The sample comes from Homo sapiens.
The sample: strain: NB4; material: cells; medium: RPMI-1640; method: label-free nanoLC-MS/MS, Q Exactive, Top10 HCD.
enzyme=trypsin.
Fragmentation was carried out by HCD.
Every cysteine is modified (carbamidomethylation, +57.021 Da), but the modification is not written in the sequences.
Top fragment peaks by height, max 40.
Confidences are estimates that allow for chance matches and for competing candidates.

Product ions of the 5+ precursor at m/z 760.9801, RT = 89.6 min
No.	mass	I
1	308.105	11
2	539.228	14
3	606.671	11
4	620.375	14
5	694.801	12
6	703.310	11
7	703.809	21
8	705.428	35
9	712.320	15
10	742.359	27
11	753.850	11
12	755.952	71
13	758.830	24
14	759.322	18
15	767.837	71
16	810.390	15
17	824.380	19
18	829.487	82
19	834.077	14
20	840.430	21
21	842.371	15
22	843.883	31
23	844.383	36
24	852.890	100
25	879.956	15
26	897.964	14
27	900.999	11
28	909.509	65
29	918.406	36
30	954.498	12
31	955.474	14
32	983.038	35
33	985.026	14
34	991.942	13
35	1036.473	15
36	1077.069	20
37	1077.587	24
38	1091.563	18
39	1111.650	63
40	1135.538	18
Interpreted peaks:
1111.650 → y9
620.375 → y10^2+ +K
705.428 → y12^2+ +GL
755.952 → y13^2+ +T
829.487 → y14^2+ +F
909.509 → y15^2+ +C
606.671 → y15^3+
983.038 → y16^2+ +F
1077.069 → y18^2+ +GM
539.228 → b9^2+
703.809 → b12^2+ +ITD
767.837 → b13^2+ +Q
824.380 → b14^2+ +I
852.890 → b15^2+ +G
918.406 → b16^2+ +M
991.942 → b17^2+ +F
694.801 → b12-H2O^2+
758.830 → b13-H2O^2+
759.322 → b13-NH3^2+
843.883 → b15-H2O^2+
844.383 → b15-NH3^2+
308.105 → int. FC
Peptide: EGSTHNWQHITDQIGMFCFTGLKPEQVERLIK selected as M+1 90%
Modifications: only the fixed ones
Formula: C168H259N47O50S2
Calculated monoisotopic mass: 3798.8610 Da
Bonds covered: 12 of 31
From protein: Aspartate aminotransferase, mitochondrial (GOT2, P00505)
Position in protein: 365-396
Protein's organism: Homo sapiens
Observed mass: 3799.864 Da (M+1 peak)